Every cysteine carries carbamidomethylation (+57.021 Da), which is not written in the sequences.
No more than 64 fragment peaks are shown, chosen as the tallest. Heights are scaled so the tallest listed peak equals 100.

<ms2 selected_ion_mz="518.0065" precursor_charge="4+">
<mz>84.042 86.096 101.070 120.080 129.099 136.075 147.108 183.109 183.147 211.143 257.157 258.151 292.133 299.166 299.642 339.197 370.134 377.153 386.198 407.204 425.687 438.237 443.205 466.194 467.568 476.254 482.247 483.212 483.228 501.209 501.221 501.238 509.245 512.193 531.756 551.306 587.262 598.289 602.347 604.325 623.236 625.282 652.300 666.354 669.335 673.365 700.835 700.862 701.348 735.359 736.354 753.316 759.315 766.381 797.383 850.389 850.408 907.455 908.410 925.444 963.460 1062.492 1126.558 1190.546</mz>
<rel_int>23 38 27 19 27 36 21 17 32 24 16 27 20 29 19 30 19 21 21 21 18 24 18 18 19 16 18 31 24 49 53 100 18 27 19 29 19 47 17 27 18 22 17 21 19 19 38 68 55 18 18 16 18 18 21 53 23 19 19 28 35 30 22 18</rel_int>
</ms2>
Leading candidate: LGQSDPAPLQHQMDIYQK - near certain, 99%
Precursor mass error: -3.8 ppm | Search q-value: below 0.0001 | From protein: Transketolase (TKT, P29401) | Location: 187-204 | Organism: Homo sapiens | Precursor neutral mass: 2067.997 Da | Residues whose order the peaks leave open: L1-Q3, D14-I15, Y16-K18
Identified fragments: 501.24 is b5, 700.86 is y11^2+, 598.29 is b6, 86.10 is Imm-L/I, 136.08 is Imm-Y, 483.21 is b5-H2O, 1062.49 is y8, 299.17 is b3, 925.44 is y7, 512.19 is internal HQMD, 101.07 is Imm-Q, 438.24 is y3, 1126.56 is b11-H2O, 666.35 is y5, 797.38 is y6, 386.20 is b4, 531.76 is y8^2+, 467.57 is y11^3+, 587.26 is y9-NH3^2+, 908.41 is y7-NH3, 1190.55 is y9, 766.38 is b8, 735.36 is internal PLQHQM, 652.30 is b7-NH3

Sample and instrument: The sample was obtained from Homo sapiens. Peptides were generated by digestion with trypsin. The instrument was TripleTOF 5600.